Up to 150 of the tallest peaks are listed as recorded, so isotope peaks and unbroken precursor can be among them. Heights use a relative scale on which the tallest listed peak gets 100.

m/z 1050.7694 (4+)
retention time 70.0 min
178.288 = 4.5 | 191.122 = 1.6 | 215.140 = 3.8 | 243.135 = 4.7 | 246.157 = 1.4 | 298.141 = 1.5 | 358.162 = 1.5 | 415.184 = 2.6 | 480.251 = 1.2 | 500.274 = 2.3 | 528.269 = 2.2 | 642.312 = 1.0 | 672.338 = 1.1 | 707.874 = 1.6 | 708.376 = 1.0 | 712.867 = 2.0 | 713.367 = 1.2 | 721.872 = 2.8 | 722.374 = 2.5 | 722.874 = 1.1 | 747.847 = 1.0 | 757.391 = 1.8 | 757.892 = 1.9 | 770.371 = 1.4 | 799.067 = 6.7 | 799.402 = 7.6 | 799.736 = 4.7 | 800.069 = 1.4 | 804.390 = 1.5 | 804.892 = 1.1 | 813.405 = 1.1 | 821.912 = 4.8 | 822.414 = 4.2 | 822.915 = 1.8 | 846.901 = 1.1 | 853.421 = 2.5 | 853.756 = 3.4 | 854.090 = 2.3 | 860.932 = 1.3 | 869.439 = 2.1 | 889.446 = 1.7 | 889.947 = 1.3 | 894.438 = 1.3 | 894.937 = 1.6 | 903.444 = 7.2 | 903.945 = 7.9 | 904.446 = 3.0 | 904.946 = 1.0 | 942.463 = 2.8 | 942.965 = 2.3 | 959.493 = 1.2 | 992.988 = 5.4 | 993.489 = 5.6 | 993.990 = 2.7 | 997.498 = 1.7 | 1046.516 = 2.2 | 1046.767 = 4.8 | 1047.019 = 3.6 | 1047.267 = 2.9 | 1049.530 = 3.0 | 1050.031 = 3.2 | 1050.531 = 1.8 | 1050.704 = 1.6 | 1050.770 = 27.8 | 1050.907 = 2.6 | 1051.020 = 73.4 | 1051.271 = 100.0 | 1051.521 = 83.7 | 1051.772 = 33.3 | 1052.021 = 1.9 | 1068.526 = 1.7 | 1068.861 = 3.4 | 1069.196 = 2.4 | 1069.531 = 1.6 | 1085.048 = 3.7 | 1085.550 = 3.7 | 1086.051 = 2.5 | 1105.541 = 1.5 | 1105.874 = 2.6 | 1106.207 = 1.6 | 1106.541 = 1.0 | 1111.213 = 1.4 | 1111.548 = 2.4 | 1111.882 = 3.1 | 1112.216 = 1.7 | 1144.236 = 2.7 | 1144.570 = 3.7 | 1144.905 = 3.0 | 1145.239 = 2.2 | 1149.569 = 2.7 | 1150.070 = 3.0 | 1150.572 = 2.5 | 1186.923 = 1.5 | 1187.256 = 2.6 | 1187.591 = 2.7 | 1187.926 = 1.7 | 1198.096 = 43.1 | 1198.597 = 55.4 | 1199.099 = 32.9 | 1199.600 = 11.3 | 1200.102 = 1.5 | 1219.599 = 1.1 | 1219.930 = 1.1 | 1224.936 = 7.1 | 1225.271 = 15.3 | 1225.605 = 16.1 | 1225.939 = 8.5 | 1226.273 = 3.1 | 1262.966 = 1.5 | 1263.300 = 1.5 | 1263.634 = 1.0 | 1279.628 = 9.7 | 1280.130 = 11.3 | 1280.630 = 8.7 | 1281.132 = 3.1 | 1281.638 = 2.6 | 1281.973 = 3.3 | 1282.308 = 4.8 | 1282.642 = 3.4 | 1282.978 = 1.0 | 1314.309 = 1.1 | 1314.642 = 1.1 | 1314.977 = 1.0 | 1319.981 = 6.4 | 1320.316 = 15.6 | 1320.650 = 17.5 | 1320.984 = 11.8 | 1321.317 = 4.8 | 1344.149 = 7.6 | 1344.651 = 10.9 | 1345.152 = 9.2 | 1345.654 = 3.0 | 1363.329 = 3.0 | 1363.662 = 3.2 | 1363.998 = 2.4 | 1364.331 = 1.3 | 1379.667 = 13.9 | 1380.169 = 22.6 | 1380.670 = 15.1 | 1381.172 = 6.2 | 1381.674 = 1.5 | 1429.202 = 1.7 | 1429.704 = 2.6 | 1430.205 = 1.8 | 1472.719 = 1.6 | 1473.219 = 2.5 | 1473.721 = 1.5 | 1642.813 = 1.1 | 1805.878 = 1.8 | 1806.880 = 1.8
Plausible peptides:
#1 RIEDGINQVQCSVAEYPEAITYLLEQYDRVEAEEAR (0.99)
Formula: C181H283N49O64S
Mass error: +8.8 ppm
Cleavages seen: 15 of 35
Neutral mass: 4199.048 Da
Order taken from the database: R1-C11, A19-I20, E25-D28, R29-E34, A35-R36
Assigned peaks:
246.16  y2
959.49  y8
480.25  y8^2
747.85  y12^2
804.39  y13^2
860.93  y14^2
942.46  y15^2
992.99  y16^2
1085.05  y18^2
1149.57  y19^2
1198.10  y20^2
799.07  y20^3
1279.63  y21^2
853.42  y21^3
1344.15  y22^2
1379.67  y23^2
1429.20  y24^2
1472.72  y25^2
1046.52  precursor-NH3^4
1050.77  precursor^4
215.14  IT internal
243.14  IE internal
298.14  PEA internal
358.16  IED internal
415.18  IEDG internal
799.40  y20^3 isotope
799.74  y20^3 2nd isotope
800.07  y20^3 3rd isotope
804.89  y13^2 isotope
853.76  y21^3 isotope
854.09  y21^3 2nd isotope
942.97  y15^2 isotope
993.49  y16^2 isotope
993.99  y16^2 2nd isotope
1046.77  precursor-NH3^4 isotope
1047.02  precursor-NH3^4 2nd isotope
1047.27  precursor-NH3^4 3rd isotope
1051.02  precursor^4 isotope
1051.27  precursor^4 2nd isotope
1051.52  precursor^4 3rd isotope
1085.55  y18^2 isotope
1086.05  y18^2 2nd isotope
1150.07  y19^2 isotope
1150.57  y19^2 2nd isotope
1198.60  y20^2 isotope
1199.10  y20^2 2nd isotope
1199.60  y20^2 3rd isotope
1280.13  y21^2 isotope
1280.63  y21^2 2nd isotope
1281.13  y21^2 3rd isotope
1344.65  y22^2 isotope
1345.15  y22^2 2nd isotope
1345.65  y22^2 3rd isotope
1380.17  y23^2 isotope
1380.67  y23^2 2nd isotope
1381.17  y23^2 3rd isotope
1429.70  y24^2 isotope
1430.21  y24^2 2nd isotope
1473.22  y25^2 isotope
1473.72  y25^2 2nd isotope

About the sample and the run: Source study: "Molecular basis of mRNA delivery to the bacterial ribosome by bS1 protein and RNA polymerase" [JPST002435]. Derived from Escherichia coli. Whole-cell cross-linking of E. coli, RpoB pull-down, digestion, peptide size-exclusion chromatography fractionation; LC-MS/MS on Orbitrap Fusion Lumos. Proteins were cut into peptides with trypsin. Recorded with HCD fragmentation (instrument: Orbitrap Fusion Lumos).